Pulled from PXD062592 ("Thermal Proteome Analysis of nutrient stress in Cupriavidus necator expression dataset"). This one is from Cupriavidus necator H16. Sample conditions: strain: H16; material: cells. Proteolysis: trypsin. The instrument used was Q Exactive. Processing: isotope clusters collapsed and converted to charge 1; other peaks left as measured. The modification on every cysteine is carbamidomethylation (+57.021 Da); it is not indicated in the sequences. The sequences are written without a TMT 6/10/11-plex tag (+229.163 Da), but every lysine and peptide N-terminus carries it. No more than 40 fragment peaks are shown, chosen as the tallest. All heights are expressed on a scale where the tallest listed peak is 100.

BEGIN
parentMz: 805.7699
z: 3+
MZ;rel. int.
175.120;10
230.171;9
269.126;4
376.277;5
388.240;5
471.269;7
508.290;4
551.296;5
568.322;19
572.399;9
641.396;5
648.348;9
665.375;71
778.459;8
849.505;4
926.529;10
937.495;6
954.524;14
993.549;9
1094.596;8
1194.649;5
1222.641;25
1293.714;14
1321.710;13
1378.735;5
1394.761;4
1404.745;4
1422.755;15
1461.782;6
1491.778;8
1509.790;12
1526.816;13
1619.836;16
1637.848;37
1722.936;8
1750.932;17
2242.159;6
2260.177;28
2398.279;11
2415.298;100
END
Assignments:
y1: 175.12
y4: 471.27
y5: 568.32
y6: 665.38
y7: 778.46
y9: 993.55
y10: 1094.60
y14: 1461.78
b2: 388.24
b4: 641.40
b7: 954.52
b10: 1222.64
b11: 1321.71
b12: 1422.76
b13: 1509.79
b14: 1637.85
b15: 1750.93
y5-NH3: 551.30
y6-NH3: 648.35
b7-NH3: 937.50
b12-H2O: 1404.75
b13-H2O: 1491.78
b14-H2O: 1619.84
a7: 926.53
a10: 1194.65
a11: 1293.71
a12: 1394.76
a15: 1722.94
precursor: 2415.30
int PGN: 269.13
intact tag: 230.17
Best match: SAPRPSEPGNVTSQLPPPAQR
Confidence in the match: 99%
Mods: only the fixed ones
Molecular formula: C101[13C]4H172N31[15N]O33
Calculated mass: 2414.2869 Da
Intensity explained: 85%
Cleavages seen: 12 of 20
Protein's organism: Cupriavidus necator
Observed mass: 2414.288 Da
Order not fixed by the main ion series: S1-A2, P3-R4, P5-E7, P8-N10, P18-Q20